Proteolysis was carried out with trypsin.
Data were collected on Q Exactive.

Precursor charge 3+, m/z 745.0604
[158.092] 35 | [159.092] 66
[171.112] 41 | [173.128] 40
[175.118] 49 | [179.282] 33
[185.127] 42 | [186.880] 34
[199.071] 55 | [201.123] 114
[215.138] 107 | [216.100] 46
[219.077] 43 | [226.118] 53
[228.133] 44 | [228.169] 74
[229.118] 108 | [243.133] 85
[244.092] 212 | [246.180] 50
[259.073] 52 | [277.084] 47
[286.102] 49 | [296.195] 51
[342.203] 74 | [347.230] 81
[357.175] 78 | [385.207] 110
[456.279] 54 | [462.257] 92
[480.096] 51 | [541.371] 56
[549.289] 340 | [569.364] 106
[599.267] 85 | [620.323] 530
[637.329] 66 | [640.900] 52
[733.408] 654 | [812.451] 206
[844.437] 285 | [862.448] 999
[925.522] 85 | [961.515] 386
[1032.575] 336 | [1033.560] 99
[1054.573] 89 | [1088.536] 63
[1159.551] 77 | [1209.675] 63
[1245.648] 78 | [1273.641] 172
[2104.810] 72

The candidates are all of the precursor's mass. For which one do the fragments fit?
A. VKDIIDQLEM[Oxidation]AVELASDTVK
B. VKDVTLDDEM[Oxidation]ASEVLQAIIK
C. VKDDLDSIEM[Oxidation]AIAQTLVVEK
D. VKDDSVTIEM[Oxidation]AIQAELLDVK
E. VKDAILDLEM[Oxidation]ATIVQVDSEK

Answer: A

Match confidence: secure, 99%
Fragment assignments: 171.112 int AV, 173.128 int TV-CO, 185.127 int LA, 201.123 int TV, 215.138 int LE-CO, 219.077 int M[Oxidation]A, 228.169 b2, 229.118 int DI, 243.133 int LE, 244.092 int DQ, 246.180 y2, 259.073 int EM[Oxidation]-H2O, 277.084 int EM[Oxidation], 342.203 int DII, 347.230 y3, 357.175 int IDQ, 456.279 b4, 462.257 y4, 541.371 a5, 549.289 y5, 569.364 b5, 620.323 y6, 733.408 y7, 812.451 b7, 844.437 y8-H2O, 862.448 y8, 925.522 b8, 961.515 y9, 1054.573 b9